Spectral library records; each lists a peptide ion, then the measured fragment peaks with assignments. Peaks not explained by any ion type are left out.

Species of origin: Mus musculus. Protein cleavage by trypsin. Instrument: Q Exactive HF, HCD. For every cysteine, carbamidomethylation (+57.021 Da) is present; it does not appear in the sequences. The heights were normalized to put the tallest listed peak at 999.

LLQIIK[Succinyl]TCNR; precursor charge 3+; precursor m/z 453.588
* [101.071, 54] "imm Q"
* [175.118, 32] "y_1"
* [199.181, 999] "a_2"
* [227.176, 240] "b_2"
* [267.109, 111] "y_4-NH3^2"
* [327.238, 288] "a_3"
* [355.234, 335] "b_3"
* [389.681, 34] "y_5^2"
* [440.323, 76] "a_4"
* [446.225, 48] "y_6^2"
* [468.319, 93] "b_4"
* [533.219, 36] "y_4-NH3"
* [760.348, 74] "y_5-H2O"
* [778.354, 605] "y_5"
* [891.440, 215] "y_6"
Match confidence: 0.90